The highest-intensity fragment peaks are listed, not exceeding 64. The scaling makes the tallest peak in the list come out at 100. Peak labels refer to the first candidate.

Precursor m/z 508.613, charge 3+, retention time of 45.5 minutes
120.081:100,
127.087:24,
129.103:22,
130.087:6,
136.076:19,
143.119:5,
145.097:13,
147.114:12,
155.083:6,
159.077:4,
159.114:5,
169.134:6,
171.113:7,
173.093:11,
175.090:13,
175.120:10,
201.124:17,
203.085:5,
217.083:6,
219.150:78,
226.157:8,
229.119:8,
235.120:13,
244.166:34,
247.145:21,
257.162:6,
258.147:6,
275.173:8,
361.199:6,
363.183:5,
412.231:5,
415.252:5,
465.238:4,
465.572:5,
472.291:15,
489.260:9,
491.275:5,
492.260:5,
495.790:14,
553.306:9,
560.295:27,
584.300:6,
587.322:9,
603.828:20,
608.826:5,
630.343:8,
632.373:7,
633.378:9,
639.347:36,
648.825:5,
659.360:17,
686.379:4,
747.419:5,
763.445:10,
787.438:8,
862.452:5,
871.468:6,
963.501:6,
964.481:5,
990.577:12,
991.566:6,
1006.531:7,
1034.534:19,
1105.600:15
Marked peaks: 147.114 (y_1) | 244.166 (y_2) | 763.445 (y_6) | 990.577 (y_9) | 495.790 (y_9²⁺) | 1105.600 (y_10) | 553.306 (y_10²⁺) | 603.828 (y_11²⁺) | 639.347 (y_12²⁺) | 247.145 (b_2) | 129.103 (y_1-H2O) | 130.087 (y_1-NH3) | 226.157 (y_2-H2O) | 630.343 (y_12-H2O²⁺) | 219.150 (a_2) | 143.119 (int(VA-CO)) | 145.097 (int(AT-CO)) | 155.083 (int(AT-H2O)) | 171.113 (int(VA)) | 173.093 (int(AT)) | 217.083 (int(TD)) | 120.081 (imm(F)) | 136.076 (imm(Y))
Top candidate: FVATDGGITRVYPK, near certain, 99%
Modifications: none; Explained intensity: 58%; Bond coverage: 7 of 13; Precursor neutral mass: 1522.817 Da

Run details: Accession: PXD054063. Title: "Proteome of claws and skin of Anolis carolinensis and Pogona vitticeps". The study covers Anolis carolinensis and Pogona vitticeps. Sample conditions: material: back skin. Proteolysis was carried out with trypsin. Acquisition: HCD on Orbitrap Exploris 480.